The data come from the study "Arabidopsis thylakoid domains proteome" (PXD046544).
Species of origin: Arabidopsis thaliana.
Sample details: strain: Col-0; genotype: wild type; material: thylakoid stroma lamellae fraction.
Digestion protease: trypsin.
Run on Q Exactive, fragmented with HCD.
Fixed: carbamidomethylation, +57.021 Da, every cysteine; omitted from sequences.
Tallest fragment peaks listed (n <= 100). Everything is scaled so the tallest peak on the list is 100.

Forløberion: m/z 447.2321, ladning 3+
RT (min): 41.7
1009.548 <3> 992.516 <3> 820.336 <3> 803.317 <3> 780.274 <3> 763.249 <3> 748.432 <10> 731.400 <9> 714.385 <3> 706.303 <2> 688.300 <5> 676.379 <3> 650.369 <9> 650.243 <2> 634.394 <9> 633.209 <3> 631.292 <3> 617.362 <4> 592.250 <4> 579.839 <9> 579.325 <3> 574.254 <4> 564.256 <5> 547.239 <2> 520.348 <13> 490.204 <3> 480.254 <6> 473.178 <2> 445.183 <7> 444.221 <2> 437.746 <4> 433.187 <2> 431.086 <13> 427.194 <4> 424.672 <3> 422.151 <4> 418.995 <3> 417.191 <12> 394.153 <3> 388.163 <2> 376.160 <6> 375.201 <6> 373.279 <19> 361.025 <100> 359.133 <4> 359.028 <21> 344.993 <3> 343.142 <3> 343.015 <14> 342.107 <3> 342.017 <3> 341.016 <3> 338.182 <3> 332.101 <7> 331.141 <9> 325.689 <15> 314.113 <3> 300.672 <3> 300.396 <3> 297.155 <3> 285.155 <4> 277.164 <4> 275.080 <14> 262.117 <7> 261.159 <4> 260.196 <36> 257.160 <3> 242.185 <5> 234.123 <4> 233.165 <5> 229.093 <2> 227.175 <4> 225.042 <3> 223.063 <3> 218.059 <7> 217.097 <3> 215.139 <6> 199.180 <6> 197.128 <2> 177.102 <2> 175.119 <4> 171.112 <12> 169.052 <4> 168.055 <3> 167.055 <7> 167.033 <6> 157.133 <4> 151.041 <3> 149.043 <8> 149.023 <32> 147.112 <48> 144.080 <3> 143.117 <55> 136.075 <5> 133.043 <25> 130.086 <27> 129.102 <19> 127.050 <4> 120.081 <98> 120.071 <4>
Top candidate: GLCGGFNNFIIK [99%]
Mods: only the fixed ones
Theoretical neutral mass: 1338.6754 Da
Mass error: -0.7 ppm
Explained intensity: 56%
Backbone bonds with an ion: 10 of 11
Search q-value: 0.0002
Order not shown by the fragments: G1-L2
Ion assignments:
120.081 F immonium
129.102 y1-H2O
130.086 y1-NH3
133.043 C(cam) immonium
143.117 a2
147.112 y1
171.112 b2
199.180 int. II-CO
218.059 int. CG
227.175 int. II
229.093 int. NN
233.165 int. FI-CO
234.123 int. FN-CO
242.185 y2-H2O
260.196 y2
261.159 int. FI
262.117 int. FN
275.080 int. CGG
331.141 b3
373.279 y3
375.201 int. NFI
376.160 int. FNN
388.163 b4
417.191 a5
422.151 int. CGGF
445.183 b5
520.348 y4
564.256 a6
592.250 b6
617.362 y5-NH3
634.394 y5
706.303 b7
731.400 y6-NH3
748.432 y6
803.317 b8-NH3
820.336 b8
992.516 y9-NH3
1009.548 y9